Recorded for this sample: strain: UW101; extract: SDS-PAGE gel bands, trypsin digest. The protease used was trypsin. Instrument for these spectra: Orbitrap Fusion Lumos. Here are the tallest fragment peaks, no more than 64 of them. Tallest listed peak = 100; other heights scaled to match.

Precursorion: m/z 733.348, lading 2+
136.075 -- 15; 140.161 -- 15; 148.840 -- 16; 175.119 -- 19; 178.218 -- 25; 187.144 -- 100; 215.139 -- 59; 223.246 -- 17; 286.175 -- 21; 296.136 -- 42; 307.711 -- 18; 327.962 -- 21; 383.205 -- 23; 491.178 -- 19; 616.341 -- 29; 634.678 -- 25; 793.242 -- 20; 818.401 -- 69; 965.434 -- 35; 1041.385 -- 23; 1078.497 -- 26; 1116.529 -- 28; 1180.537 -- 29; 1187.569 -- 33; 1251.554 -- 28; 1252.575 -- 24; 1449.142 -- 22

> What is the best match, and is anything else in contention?
  TLASQM[+15.9949]SDAQLER (99%)

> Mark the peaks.
175.12,y1
616.34,y5
818.40,y7
965.43,y8
1180.54,y10
1251.55,y11
215.14,b2
286.18,b3
1116.53,y10-CH4SO
1187.57,y11-CH4SO
187.14,a2

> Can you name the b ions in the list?
b2 and b3.